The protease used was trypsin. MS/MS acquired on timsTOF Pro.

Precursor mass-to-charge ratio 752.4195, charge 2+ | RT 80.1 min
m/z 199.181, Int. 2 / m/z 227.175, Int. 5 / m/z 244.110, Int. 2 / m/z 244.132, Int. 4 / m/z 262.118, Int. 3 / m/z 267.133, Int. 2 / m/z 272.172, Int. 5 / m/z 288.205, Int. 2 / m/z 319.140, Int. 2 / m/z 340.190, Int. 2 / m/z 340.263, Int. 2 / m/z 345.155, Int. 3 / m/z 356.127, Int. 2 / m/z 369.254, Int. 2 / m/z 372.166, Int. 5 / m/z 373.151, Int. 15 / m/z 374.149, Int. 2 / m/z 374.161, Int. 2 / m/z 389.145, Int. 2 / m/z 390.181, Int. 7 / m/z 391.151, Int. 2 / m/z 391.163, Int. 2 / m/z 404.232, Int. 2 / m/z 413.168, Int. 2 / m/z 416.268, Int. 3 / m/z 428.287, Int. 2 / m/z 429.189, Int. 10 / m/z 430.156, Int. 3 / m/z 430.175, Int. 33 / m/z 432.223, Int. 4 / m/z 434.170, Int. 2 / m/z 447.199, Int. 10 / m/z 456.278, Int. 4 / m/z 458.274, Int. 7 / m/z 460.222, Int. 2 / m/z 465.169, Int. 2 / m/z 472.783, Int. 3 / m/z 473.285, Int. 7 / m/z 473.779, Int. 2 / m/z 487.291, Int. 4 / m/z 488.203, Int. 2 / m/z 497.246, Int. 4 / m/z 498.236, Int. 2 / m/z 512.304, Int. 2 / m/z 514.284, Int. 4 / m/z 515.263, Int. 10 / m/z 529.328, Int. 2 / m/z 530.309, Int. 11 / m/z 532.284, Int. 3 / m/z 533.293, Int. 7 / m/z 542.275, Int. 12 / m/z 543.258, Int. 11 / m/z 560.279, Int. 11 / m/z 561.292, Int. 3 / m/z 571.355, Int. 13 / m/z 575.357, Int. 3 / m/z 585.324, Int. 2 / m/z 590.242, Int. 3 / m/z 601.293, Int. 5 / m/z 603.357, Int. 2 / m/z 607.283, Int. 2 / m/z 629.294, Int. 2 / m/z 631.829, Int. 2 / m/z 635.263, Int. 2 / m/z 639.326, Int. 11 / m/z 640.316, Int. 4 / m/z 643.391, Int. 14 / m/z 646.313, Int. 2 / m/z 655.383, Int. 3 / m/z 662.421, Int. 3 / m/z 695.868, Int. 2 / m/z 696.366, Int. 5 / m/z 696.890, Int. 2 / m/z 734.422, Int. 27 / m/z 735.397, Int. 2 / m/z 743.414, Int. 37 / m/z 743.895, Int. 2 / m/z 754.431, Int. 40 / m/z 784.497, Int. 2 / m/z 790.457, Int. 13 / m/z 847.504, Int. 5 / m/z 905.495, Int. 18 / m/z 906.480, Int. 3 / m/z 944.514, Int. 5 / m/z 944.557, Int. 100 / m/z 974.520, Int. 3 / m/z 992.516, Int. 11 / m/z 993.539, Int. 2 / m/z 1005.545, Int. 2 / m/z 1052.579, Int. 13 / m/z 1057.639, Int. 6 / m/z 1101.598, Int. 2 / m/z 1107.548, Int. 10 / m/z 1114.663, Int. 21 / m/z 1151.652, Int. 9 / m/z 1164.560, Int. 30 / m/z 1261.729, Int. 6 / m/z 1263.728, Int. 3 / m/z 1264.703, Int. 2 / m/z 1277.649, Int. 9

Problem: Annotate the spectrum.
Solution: 743.414 precursor-H2O²⁺, 1164.560 y10, 905.495 y7, 643.391 y5, 790.457 y6, 639.326 y11²⁺, 992.516 y8, 530.309 y4, 1107.548 y9, 1277.649 y11, 227.175 b2, 696.366 b7-H2O, 974.520 b9, 416.268 y3, 288.205 y2, 340.263 b3, 199.181 a2, 512.304 b5, 743.895 precursor-NH3²⁺, 695.868 y12²⁺

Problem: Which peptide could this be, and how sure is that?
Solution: LLLGDSDFLNQIR
Chance of being right: 90%

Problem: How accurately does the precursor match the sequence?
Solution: Calc. m/z 752.4119, error +10.1 ppm.

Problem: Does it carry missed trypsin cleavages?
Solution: No missed cleavages.

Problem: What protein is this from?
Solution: AAA+ ATPase domain-containing protein (IZO911_LOCUS6659, A0A813SKP1, Adineta steineri), residues 2831 to 2843; number of other genes with the same peptide: 2.